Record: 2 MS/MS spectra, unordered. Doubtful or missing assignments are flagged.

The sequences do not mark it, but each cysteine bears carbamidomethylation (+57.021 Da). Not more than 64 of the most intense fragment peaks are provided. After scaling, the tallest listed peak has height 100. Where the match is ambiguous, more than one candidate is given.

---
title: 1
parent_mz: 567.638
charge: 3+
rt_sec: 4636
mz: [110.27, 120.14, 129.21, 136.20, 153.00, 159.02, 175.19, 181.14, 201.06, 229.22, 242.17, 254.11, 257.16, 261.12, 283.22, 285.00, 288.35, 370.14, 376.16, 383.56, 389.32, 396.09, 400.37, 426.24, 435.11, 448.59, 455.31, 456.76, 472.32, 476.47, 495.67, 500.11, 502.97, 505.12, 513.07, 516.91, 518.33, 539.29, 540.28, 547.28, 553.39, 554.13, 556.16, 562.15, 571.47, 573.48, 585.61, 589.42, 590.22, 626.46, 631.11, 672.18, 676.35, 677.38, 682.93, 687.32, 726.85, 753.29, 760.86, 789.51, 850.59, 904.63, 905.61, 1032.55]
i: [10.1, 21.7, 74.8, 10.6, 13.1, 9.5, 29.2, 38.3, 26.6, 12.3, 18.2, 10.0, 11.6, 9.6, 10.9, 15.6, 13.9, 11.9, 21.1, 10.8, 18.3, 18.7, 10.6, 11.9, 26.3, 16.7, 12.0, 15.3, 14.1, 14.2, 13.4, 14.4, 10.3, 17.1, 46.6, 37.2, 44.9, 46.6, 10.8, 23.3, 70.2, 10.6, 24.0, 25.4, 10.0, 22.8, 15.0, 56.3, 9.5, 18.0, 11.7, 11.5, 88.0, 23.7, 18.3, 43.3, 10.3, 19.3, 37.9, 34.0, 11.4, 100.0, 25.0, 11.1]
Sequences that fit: {"[Carbamyl]-HFLDLKDLSAETLR": "fair, 80%", "HFLDLK[Carbamyl]DLSAETLR": "speculative, 5%"}
Peaks accounted for, taking the likeliest candidate:
110.27 → immonium H
120.14 → immonium F
175.19 → y1
181.14 → b1
288.35 → y2
389.32 → y3
456.76 → b7++
513.07 → b8++
516.91 → y9++
518.33 → y4
573.48 → y10++
589.42 → y5
590.22 → y5 M+1
631.11 → y11++
676.35 → y6
677.38 → y6 M+1
687.32 → y12++
760.86 → y13++
789.51 → y7
904.63 → y8
905.61 → y8 M+1
1032.55 → y9

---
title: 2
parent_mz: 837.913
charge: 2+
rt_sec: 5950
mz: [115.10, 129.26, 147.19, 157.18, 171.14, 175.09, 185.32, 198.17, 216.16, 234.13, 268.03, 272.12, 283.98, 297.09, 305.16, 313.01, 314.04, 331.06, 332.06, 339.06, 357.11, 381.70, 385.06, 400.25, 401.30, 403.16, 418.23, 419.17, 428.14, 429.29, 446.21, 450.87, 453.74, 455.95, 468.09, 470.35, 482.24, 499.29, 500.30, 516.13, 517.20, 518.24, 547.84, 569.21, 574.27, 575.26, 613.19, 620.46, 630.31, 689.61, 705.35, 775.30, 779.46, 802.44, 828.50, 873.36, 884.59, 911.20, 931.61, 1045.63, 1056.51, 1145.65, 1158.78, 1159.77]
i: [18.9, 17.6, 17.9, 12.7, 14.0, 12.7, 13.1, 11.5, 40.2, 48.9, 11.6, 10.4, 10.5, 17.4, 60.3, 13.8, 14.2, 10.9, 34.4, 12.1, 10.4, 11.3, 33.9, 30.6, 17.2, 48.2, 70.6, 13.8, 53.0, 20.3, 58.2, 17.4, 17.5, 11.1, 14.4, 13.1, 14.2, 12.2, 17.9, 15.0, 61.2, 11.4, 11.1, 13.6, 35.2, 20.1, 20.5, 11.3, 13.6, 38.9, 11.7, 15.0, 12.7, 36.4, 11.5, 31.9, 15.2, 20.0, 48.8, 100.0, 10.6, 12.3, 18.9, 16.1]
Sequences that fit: {"[Carbamyl]-ATDDAINEIDGVLASK": "fair, 70%"}
Peaks accounted for:
115.10 → b1
129.26 → y1-H2O
147.19 → y1
198.17 → b2-H2O
216.16 → b2
234.13 → y2
305.16 → y3
331.06 → b3
418.23 → y4
419.17 → y4 M+1
428.14 → b4-H2O
429.29 → b4-H2O M+1
446.21 → b4
499.29 → b5-H2O or y5-H2O
500.30 → y5-NH3 or b5-NH3
517.20 → b5
518.24 → b5 M+1
574.27 → y6
630.31 → b6
689.61 → y7
802.44 → y8
873.36 → b8
931.61 → y9
1045.63 → y10
1158.78 → y11
1159.77 → y11 M+1

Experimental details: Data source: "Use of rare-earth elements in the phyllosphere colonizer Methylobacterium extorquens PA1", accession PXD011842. Species sampled: Methylorubrum extorquens PA1. Recorded for this sample: strain: PA1; material: bacterial cells. Peptides were produced with trypsin as the protease. The instrument in this experiment was Orbitrap Fusion; ions were fragmented by HCD. Fragment tolerance: 0.5 m/z.